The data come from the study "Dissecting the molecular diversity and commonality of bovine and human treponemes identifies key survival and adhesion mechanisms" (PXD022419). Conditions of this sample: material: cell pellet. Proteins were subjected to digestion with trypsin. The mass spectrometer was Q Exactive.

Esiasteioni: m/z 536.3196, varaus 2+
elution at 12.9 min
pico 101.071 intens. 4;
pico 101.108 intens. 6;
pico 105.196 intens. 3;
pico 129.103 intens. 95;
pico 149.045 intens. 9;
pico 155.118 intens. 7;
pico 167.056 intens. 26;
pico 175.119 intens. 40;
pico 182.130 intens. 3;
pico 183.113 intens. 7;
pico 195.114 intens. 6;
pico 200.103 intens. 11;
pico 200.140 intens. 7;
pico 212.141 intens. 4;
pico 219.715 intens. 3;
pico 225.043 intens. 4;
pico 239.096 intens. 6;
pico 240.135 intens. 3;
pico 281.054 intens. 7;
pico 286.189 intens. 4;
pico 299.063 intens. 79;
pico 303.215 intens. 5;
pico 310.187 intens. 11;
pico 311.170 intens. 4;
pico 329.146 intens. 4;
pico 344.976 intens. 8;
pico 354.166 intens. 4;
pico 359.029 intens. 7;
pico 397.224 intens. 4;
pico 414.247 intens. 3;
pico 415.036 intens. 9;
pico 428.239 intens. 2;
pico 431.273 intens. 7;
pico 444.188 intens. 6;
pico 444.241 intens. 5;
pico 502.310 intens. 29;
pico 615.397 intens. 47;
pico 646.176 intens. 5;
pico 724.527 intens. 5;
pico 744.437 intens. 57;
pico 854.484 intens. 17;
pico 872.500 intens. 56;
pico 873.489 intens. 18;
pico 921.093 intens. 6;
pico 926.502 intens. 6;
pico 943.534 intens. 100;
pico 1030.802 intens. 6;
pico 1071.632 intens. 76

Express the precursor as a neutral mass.
It is 1070.625 Da, since (m/z − 1.00728) × 2 gives that value.

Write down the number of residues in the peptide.
A total of 9 residues.

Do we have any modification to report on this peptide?
No modification to report.

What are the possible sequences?
KAQELAQKR
Confidence: firm
Other candidates: none in contention

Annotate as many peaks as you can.
101.071 is Imm-Q, 101.108 is a1, 175.119 is y1, 182.130 is b2-H2O, 183.113 is b2-NH3, 200.103 is internal-AQ, 200.140 is b2, 286.189 is y2-NH3, 303.215 is y2, 310.187 is b3-H2O, 311.170 is b3-NH3, 329.146 is internal-AQE, 414.247 is y3-NH3, 428.239 is y7-NH3^2+, 431.273 is y3, 502.310 is y4, 615.397 is y5, 744.437 is y6, 854.484 is y7-H2O, 872.500 is y7, 926.502 is y8-NH3, 943.534 is y8, 1071.632 is precursor

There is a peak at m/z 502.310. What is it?
m/z 502.310: y4, the last 4 residues (AQKR), charge 1+.

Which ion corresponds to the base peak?
At m/z 943.534: y8, corresponding to the last 8 residues (AQELAQKR), charge 1+.

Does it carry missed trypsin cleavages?
2 found, after K1 and K8.